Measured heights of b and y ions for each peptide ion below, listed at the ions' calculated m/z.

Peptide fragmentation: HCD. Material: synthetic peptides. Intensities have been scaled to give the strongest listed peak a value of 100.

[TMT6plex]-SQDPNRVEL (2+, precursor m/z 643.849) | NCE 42
132.102 ... 1% (y1)
317.202 ... 8% (b1)
445.261 ... 12% (b2)
464.246 ... 8% (b6^2)
516.314 ... 2% (y4)
560.288 ... 100% (b3)
578.301 ... 3% (b8^2)
630.357 ... 1% (y5)
657.341 ... 1% (b4)
727.410 ... 75% (y6)
771.383 ... 4% (b5)

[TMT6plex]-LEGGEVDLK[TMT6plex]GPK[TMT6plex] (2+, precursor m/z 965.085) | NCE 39
343.254 ... 62% (b1)
376.276 ... 41% (y1)
472.297 ... 48% (b2)
473.328 ... 47% (y2)
529.318 ... 11% (b3)
530.350 ... 68% (y3)
558.363 ... 12% (y6^2)
586.340 ... 7% (b4)
607.897 ... 5% (y7^2)
700.414 ... 12% (b9^2)
700.929 ... 6% (y9^2)
715.382 ... 36% (b5)
728.924 ... 11% (b10^2)
729.440 ... 15% (y10^2)
814.451 ... 16% (b6)
887.608 ... 24% (y4)
929.478 ... 100% (b7)
1000.692 ... 55% (y5)
1042.562 ... 11% (b8)
1115.719 ... 13% (y6)
1214.787 ... 5% (y7)
1399.820 ... 15% (b9)
1400.851 ... 6% (y9)
1457.873 ... 6% (y10)

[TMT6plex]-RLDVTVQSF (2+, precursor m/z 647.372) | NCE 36
166.086 ... 49% (y1)
253.118 ... 34% (y2)
357.229 ... 10% (b4^2)
381.177 ... 5% (y3)
386.271 ... 7% (b1)
407.753 ... 59% (b5^2)
457.287 ... 38% (b6^2)
521.316 ... 100% (b7^2)
564.832 ... 19% (b8^2)
614.382 ... 44% (b3)
713.451 ... 15% (b4)
814.498 ... 46% (b5)
913.567 ... 41% (b6)
1041.625 ... 21% (b7)
1128.657 ... 3% (b8)

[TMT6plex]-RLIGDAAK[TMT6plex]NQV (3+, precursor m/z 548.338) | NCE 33
118.086 ... 3% (y1)
193.639 ... 2% (b1^2)
246.145 ... 2% (y2)
250.181 ... 2% (b2^2)
306.723 ... 2% (b3^2)
335.234 ... 2% (b4^2)
360.188 ... 3% (y3)
386.271 ... 2% (b1)
392.748 ... 100% (b5^2)
428.266 ... 6% (b6^2)
463.785 ... 8% (b7^2)
642.414 ... 13% (b8^2)
699.435 ... 13% (b9^2)
717.446 ... 6% (y4)
784.488 ... 3% (b5)
788.483 ... 6% (y5)
859.520 ... 27% (y6)

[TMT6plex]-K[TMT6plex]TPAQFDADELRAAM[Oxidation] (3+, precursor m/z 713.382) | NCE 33
166.053 ... 30% (y1)
237.090 ... 12% (y2)
294.218 ... 22% (b1^2)
308.127 ... 2% (y3)
344.742 ... 50% (b2^2)
428.786 ... 51% (b4^2)
464.229 ... 3% (y4)
492.816 ... 82% (b5^2)
566.350 ... 23% (b6^2)
577.313 ... 24% (y5)
587.428 ... 14% (b1)
623.863 ... 100% (b7^2)
659.382 ... 30% (b8^2)
688.476 ... 12% (b2)
706.355 ... 19% (y6)
716.895 ... 85% (b9^2)
781.417 ... 54% (b10^2)
821.382 ... 7% (y7)
837.959 ... 12% (b11^2)
856.566 ... 8% (b4)
892.419 ... 20% (y8)
1007.446 ... 7% (y9)
1154.515 ... 4% (y10)

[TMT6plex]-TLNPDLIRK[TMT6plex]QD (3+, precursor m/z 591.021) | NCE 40
331.218 ... 23% (b1)
388.235 ... 3% (y4^2)
444.302 ... 26% (b2)
444.777 ... 3% (y5^2)
501.319 ... 100% (y6^2)
558.345 ... 53% (b3)
576.851 ... 4% (b8^2)
607.359 ... 14% (y8^2)
619.361 ... 14% (y3)
655.398 ... 4% (b4)
664.380 ... 5% (y9^2)
720.922 ... 11% (y10^2)
770.425 ... 59% (b5)
775.462 ... 2% (y4)
883.509 ... 10% (b6)
996.593 ... 3% (b7)
1001.630 ... 2% (y6)
1213.710 ... 6% (y8)

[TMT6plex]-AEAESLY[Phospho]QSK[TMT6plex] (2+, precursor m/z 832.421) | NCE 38
301.207 ... 77% (b1)
376.276 ... 69% (y1)
430.250 ... 100% (b2)
463.308 ... 57% (y2)
501.287 ... 43% (b3)
591.366 ... 29% (y3)
630.330 ... 59% (b4)
717.362 ... 34% (b5)
830.446 ... 23% (b6)
834.396 ... 19% (y4)
947.480 ... 8% (y5)
1034.512 ... 17% (y6)
1073.475 ... 11% (b7)
1163.555 ... 3% (y7)
1201.534 ... 8% (b8)
1234.592 ... 8% (y8)
1288.566 ... 2% (b9)
1363.634 ... 3% (y9)

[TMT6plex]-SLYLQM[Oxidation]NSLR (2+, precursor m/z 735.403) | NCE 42
175.119 ... 46% (y1)
288.203 ... 11% (y2)
317.202 ... 49% (b1)
375.235 ... 6% (y3)
430.286 ... 50% (b2)
489.278 ... 15% (y4)
593.350 ... 100% (b3)
706.434 ... 60% (b4)
834.492 ... 36% (b5)

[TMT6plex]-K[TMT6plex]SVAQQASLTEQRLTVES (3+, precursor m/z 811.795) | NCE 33
106.050 ... 3% (y1)
235.092 ... 5% (y2)
294.218 ... 5% (b1^2)
334.161 ... 2% (y3)
337.734 ... 12% (b2^2)
387.268 ... 30% (b3^2)
422.786 ... 31% (b4^2)
486.816 ... 61% (b5^2)
550.845 ... 100% (b6^2)
586.364 ... 66% (b7^2)
587.428 ... 2% (b1)
629.880 ... 49% (b8^2)
674.460 ... 3% (b2)
686.422 ... 23% (b9^2)
704.394 ... 5% (y6)
736.945 ... 15% (b10^2)
773.529 ... 6% (b3)
801.467 ... 13% (b11^2)
832.452 ... 18% (y7)
844.566 ... 8% (b4)
865.496 ... 3% (b12^2)
943.547 ... 4% (b13^2)
961.495 ... 7% (y8)
972.624 ... 8% (b5)
1000.089 ... 3% (b14^2)
1050.613 ... 6% (b15^2)
1062.543 ... 20% (y9)
1100.147 ... 4% (b16^2)
1164.668 ... 1% (b17^2)
1171.720 ... 1% (b7)
1175.627 ... 11% (y10)
1258.752 ... 1% (b8)
1262.659 ... 23% (y11)
1333.696 ... 15% (y12)
1461.754 ... 5% (y13)
1589.813 ... 1% (y14)
1660.850 ... 2% (y15)

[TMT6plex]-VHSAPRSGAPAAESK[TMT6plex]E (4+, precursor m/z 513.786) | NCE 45
148.060 ... 10% (y1)
233.652 ... 5% (b2^2)
277.168 ... 4% (b3^2)
312.687 ... 3% (b4^2)
329.239 ... 24% (b1)
341.196 ... 1% (b8^3)
364.875 ... 3% (b9^3)
439.264 ... 4% (b6^2)
466.298 ... 8% (b2)
505.318 ... 25% (y2)
511.291 ... 15% (b8^2)
546.809 ... 100% (b9^2)
553.330 ... 5% (b3)
592.350 ... 46% (y3)
595.336 ... 22% (b10^2)
624.367 ... 10% (b4)
630.854 ... 44% (b11^2)
666.359 ... 10% (y11^2)
714.886 ... 2% (y12^2)
721.393 ... 14% (y4)
730.894 ... 2% (b13^2)
774.410 ... 1% (b14^2)
792.430 ... 6% (y5)
863.467 ... 2% (y6)
1092.611 ... 1% (b9)

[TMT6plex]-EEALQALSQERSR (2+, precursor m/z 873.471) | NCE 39
175.119 ... 43% (y1)
262.151 ... 35% (y2)
359.213 ... 73% (b1)
418.252 ... 24% (y3)
488.255 ... 100% (b2)
559.292 ... 76% (b3)
629.847 ... 14% (y11^2)
672.377 ... 60% (b4)
694.368 ... 9% (y12^2)
742.899 ... 12% (b11^2)
762.385 ... 7% (y6)
786.415 ... 19% (b12^2)
800.435 ... 56% (b5)
871.472 ... 50% (b6)
946.506 ... 10% (y8)
984.556 ... 23% (b7)
1071.588 ... 8% (b8)
1328.690 ... 7% (b10)

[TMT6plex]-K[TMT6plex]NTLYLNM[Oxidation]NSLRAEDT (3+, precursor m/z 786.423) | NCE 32
235.092 ... 4% (y2)
294.218 ... 4% (b1^2)
351.239 ... 7% (b2^2)
401.763 ... 43% (b3^2)
458.305 ... 75% (b4^2)
539.837 ... 100% (b5^2)
591.273 ... 4% (y5)
596.379 ... 46% (b6^2)
653.400 ... 39% (b7^2)
704.357 ... 4% (y6)
726.918 ... 4% (b8^2)
783.939 ... 4% (b9^2)
791.389 ... 7% (y7)
802.519 ... 4% (b3)
905.432 ... 11% (y8)
915.603 ... 7% (b4)
1078.666 ... 7% (b5)
1166.511 ... 7% (y10)